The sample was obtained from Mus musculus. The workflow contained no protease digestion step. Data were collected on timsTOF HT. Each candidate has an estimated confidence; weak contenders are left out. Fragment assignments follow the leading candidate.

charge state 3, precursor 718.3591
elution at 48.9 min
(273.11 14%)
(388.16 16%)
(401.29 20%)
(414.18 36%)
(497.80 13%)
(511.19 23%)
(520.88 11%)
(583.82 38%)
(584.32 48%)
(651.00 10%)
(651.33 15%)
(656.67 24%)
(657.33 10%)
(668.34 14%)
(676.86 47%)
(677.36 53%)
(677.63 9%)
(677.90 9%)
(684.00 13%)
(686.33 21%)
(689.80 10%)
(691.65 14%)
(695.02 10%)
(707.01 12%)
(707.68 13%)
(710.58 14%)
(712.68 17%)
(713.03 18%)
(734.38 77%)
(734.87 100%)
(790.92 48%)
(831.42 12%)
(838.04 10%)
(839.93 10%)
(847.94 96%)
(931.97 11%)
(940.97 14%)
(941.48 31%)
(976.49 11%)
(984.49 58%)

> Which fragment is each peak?
401.29 is y_3 +ILR, 497.80 is y_8++, 583.82 is y_10++ +GD, 676.86 is y_11++ +W, 734.38 is y_12++ +D, 790.92 is y_13++ +L, 847.94 is y_14++ +N, 940.97 is y_15++ +W, 984.49 is y_16++ +S, 656.67 is y_16+++, 273.11 is b_3 +ANS, 686.33 is b_6 +WNL, 668.34 is y_11-NH3++, 931.97 is y_15-H2O++, 712.68 is prec-NH3+++, 388.16 is int. NSW, 584.32 is y_10++ isotope, 677.36 is y_11++ isotope, 734.87 is y_12++ isotope, 941.48 is y_15++ isotope

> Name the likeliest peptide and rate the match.
ANSWNLDWGDNGFFKILR
Assignment confidence: confident